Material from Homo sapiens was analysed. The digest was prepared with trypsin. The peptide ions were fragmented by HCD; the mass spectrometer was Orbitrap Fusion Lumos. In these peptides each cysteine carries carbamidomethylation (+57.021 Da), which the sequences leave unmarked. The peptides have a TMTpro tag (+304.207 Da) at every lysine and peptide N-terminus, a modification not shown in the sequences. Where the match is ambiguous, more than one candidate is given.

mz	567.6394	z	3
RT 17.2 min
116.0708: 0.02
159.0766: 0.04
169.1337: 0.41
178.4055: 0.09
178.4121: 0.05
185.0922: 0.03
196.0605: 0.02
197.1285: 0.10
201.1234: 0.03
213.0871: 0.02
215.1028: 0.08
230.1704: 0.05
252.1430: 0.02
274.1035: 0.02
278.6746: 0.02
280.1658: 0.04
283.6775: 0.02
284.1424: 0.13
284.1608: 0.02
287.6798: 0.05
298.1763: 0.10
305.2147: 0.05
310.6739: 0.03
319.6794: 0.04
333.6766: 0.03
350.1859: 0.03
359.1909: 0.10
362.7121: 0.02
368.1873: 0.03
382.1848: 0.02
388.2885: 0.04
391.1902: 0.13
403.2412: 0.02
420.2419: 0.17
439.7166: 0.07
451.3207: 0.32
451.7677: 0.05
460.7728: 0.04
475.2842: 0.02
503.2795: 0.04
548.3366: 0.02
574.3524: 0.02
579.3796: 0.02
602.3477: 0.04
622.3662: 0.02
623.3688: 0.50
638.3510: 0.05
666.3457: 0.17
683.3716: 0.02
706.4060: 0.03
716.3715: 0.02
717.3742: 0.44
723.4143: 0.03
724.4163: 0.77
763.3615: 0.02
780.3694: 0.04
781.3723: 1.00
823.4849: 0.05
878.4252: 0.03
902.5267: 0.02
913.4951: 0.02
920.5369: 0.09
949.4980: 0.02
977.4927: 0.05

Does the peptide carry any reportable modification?
Yes, the peptide has oxidation on M2.

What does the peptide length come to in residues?
Peptide length = 10 residues.

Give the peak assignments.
[(451.3207, "y1+ +K"), (283.6775, "y2++ +D"), (623.3688, "y3+ +G"), (724.4163, "y4+ +T"), (362.7121, "y4++"), (823.4849, "y5+ +V"), (920.5369, "y6+ +P"), (460.7728, "y6++"), (420.2419, "b1+ +D"), (666.3457, "b3+ +M[Oxidation]V"), (781.3723, "b4+ +D"), (878.4252, "b5+ +P"), (977.4927, "b6+ +V"), (548.3366, "y2-H2O+"), (706.4060, "y4-H2O+"), (403.2412, "y5-H2O++"), (902.5267, "y6-H2O+"), (451.7677, "y6-H2O++"), (503.2795, "b2-CH4SO+"), (602.3477, "b3-CH4SO+"), (717.3742, "b4-CH4SO+"), (763.3615, "b4-H2O+"), (913.4951, "b6-CH4SO+"), (638.3510, "a3+"), (949.4980, "a6+"), (159.0766, "int. TG"), (169.1337, "int. PV-CO"), (185.0922, "int. DP-CO"), (197.1285, "int. PV"), (201.1234, "int. VT"), (213.0871, "int. DP"), (215.1028, "int. VD"), (274.1035, "int. TGD"), (280.1658, "int. PVT-H2O"), (298.1763, "int. PVT"), (305.2147, "intact tag")]

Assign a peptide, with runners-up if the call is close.
DM[Oxidation]VDPVTGDK, firm

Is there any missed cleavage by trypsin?
There are none.

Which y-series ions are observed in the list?
y1, y2, y3, y4, y5 and y6.

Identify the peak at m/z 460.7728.
The peak at m/z 460.7728 is the ion y6++, which here means the last 6 residues (PVTGDK), charge 2+.